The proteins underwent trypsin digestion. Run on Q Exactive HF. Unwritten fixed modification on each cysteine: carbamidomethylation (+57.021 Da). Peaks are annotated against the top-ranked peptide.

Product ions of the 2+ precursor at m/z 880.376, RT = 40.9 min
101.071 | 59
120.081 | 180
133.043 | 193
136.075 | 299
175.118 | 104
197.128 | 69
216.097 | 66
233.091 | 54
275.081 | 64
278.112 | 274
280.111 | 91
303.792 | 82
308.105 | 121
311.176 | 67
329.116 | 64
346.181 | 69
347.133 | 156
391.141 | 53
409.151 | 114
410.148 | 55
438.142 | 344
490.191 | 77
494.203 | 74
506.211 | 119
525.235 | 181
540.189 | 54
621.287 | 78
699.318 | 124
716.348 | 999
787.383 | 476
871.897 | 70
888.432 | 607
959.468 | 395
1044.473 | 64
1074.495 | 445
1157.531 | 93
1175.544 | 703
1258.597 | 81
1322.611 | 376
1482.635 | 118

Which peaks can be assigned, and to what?
mz,ion
175.118,y1
346.181,y3
506.211,y4
716.348,y6
787.383,y7
888.432,y8
959.468,y9
1074.495,y10
1175.544,y11
1322.611,y12
1482.635,y13
278.112,b2
438.142,b3
699.318,y6-NH3
1157.531,y11-H2O
410.148,a3
275.081,int(NC)
280.111,int(CF-CO)
308.105,int(CF)
391.141,int(CFT-H2O)
409.151,int(CFT)
120.081,imm F
133.043,imm C(cam)
136.075,imm Y

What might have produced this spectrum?
YNCFTDATAPICGNR - 99%

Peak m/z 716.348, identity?
The ion y6 accounts for m/z 716.348: the last 6 residues (PICGNR), charge 1+.

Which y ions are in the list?
y1, y3, y4, y6, y7, y8, y9, y10, y11, y12 and y13.

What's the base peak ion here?
m/z 716.348 is y6: the last 6 residues (PICGNR), charge 1+.